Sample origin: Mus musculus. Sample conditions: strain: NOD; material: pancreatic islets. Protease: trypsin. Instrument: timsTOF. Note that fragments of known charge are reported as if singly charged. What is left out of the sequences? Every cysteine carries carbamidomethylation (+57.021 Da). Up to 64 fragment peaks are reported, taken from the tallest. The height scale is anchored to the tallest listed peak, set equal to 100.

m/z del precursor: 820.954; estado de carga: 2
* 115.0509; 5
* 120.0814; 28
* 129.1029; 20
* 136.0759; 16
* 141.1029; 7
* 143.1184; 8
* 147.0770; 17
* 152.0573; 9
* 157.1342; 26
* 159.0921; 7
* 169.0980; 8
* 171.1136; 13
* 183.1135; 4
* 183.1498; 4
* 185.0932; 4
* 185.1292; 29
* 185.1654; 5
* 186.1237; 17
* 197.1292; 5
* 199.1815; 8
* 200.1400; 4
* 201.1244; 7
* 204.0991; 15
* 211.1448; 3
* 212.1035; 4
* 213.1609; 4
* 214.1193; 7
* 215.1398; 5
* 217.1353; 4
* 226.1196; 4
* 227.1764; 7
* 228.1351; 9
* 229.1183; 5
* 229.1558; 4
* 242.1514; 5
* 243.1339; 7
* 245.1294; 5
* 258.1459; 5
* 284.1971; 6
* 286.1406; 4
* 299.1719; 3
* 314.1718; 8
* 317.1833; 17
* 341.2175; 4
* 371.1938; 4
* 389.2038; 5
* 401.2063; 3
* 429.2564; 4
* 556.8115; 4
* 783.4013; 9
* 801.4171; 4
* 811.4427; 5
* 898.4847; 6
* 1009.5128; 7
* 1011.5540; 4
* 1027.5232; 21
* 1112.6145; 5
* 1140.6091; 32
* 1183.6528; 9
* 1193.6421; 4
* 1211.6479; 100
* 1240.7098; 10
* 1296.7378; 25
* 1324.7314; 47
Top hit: ALESPERPFLAILGGA
How sure: 99%
Not ruled out: none in contention
Mods: none | Share of listed intensity explained: 72% | Cleavages seen: 10 of 15 | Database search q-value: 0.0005 | Protein's organism: Mus musculus | Residues the ladder does not order: A1-L2, P5-R7, P8-F9, G15-A16
Labelled peaks:
1211.6479	b11
1324.7314	b12
1140.6091	b10
185.1292	b2
120.0814	imm F
157.1342	a2
1296.7378	a12
1027.5232	b9
147.0770	y2
317.1833	y4
204.0991	y3
171.1136	internal LG
1240.7098	y12
783.4013	b7
228.1351	internal LGG
1183.6528	a11
199.1815	internal IL-CO
143.1184	internal LG-CO
314.1718	b3
243.1339	internal LE
227.1764	internal IL
1009.5128	b9-H2O
284.1971	internal ILG
1112.6145	a10
115.0509	internal GG
215.1398	internal LE-CO
245.1294	internal PF
1193.6421	b11-H2O
185.0932	internal SP
341.2175	internal ILGG
217.1353	internal PF-CO
299.1719	y4-H2O
401.2063	b4